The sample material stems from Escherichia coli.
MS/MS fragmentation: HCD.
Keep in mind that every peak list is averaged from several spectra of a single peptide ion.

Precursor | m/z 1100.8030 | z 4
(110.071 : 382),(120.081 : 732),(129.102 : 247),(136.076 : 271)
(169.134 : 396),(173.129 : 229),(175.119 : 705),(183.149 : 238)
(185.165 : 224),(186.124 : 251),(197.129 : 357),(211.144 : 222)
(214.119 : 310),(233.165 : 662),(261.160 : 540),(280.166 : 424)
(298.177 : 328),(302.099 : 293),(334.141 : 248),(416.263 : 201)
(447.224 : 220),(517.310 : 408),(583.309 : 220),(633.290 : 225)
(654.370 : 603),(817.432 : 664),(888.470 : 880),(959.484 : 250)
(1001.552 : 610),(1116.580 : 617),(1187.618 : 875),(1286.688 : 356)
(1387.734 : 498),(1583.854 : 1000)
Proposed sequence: LFADEGLNVMLVGDSLGM[+15.9949]TVQGHDSTLPVTVADIAYHTAAVR (0.45) or LFADEGLNVM[+15.9949]LVGDSLGMTVQGHDSTLPVTVADIAYHTAAVR (0.40)
Source protein: 3-methyl-2-oxobutanoate hydroxymethyltransferase (panB, P31057) | Species: Escherichia coli
Peak identities, taking the likeliest candidate: 1583.854 y15 | 888.470 y8 | 1187.618 y11 | 120.081 imm(F) | 175.119 y1 | 817.432 y7 | 233.165 a2 | 1116.580 y10 | 1001.552 y9 | 654.370 y6 | 261.160 b2 | 1387.734 y13 | 280.166 internal PVT-H2O | 517.310 y5 | 169.134 internal PV-CO | 110.071 imm(H) | 197.129 internal PV | 1286.688 y12 | 298.177 internal PVT | 214.119 internal NV | 302.099 internal DEG | 136.076 imm(Y) | 186.124 internal NV-CO | 959.484 b9 | 334.141 internal FAD | 183.149 internal LP-CO | 633.290 b6 | 211.144 internal LP | 447.224 b4 | 583.309 internal PVTVAD | 416.263 y4